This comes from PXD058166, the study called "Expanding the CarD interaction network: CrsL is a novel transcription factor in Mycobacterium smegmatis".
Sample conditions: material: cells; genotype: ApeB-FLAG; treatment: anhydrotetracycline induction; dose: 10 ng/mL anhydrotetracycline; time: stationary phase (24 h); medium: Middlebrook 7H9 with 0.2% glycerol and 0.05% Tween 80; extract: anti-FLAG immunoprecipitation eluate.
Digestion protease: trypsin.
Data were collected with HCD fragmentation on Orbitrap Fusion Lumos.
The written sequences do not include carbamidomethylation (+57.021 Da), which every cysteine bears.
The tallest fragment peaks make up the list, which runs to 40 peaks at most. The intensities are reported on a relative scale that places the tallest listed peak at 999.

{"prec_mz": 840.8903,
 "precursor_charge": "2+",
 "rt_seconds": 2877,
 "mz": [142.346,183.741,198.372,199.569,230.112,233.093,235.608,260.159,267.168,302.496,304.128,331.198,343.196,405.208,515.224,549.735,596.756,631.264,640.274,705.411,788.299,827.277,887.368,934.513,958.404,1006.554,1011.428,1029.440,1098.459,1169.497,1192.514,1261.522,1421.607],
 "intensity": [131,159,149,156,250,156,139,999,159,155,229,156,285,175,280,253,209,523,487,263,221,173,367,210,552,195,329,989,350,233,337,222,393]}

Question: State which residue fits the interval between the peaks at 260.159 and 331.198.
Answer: The residue matching the gap of 71.039 is alanine (A), residue mass 71.037.

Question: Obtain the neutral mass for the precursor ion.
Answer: The neutral mass is 1679.766 Da, from (m/z − 1.00728) × 2.

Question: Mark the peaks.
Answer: 230.112 (internal-SAA) | 260.159 (y2) | 331.198 (y3) | 343.196 (internal-SAAL) | 405.208 (internal-VAAY) | 515.224 (b10++) | 596.756 (b11++) | 631.264 (b12-H2O++) | 640.274 (b12++) | 788.299 (b7) | 887.368 (b8) | 958.404 (b9) | 1011.428 (b10-H2O) | 1029.440 (b10) | 1192.514 (b11) | 1261.522 (b12-H2O) | 1421.607 (b14)

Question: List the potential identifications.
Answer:
* EFMGAHDVAAYSAALQ (confident)

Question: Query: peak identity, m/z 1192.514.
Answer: m/z 1192.514 is assigned as b11, that is, the first 11 residues (EFMGAHDVAAY), charge 1+.